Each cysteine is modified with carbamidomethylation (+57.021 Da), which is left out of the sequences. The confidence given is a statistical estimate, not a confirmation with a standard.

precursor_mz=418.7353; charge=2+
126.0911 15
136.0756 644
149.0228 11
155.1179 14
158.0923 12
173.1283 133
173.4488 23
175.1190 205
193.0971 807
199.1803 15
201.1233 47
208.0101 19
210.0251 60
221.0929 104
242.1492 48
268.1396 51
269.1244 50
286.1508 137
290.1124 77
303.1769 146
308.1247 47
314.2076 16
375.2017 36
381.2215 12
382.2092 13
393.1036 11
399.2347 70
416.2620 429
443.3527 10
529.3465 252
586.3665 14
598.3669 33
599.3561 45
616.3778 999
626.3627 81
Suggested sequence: GYSLIQR (firm)
Modified residues: none
Molecular formula: C37H61N11O11
Calculated monoisotopic mass: 835.4552 Da
Mass error: +1.0 ppm
Intensity explained: 91%
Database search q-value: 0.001
From protein: Sestrin-2 (SESN2, P58004)
Location: 348-354
Residues the ladder does not order: G1-Y2
Fragment matches:
126.0911 15 unknown
136.0756 644 Imm-Y
149.0228 11 unknown
155.1179 14 unknown
158.0923 12 y1-NH3
173.1283 133 int. SL-CO
173.4488 23 unknown
175.1190 205 y1
193.0971 807 a2
199.1803 15 unknown
201.1233 47 int. SL
208.0101 19 unknown
210.0251 60 unknown
221.0929 104 b2
242.1492 48 int. IQ
268.1396 51 unknown
269.1244 50 unknown
286.1508 137 y2-NH3
290.1124 77 b3-H2O
303.1769 146 y2
308.1247 47 b3
314.2076 16 int. SLI
375.2017 36 unknown
381.2215 12 y6-H2O++
382.2092 13 unknown
393.1036 11 unknown
399.2347 70 y3-NH3
416.2620 429 y3
443.3527 10 unknown
529.3465 252 y4
586.3665 14 unknown
598.3669 33 y5-H2O
599.3561 45 y5-NH3
616.3778 999 y5
626.3627 81 unknown

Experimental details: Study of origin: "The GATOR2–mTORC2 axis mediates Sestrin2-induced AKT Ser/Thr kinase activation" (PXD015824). The sample originates from Homo sapiens. Recorded for this sample: strain: HepG2; material: cell lysate; extract: anti-Flag pull-down; time: 24 h after adenovirus. Proteins were subjected to digestion with trypsin. Tandem mass spectra were obtained on Orbitrap Fusion by means of HCD fragmentation.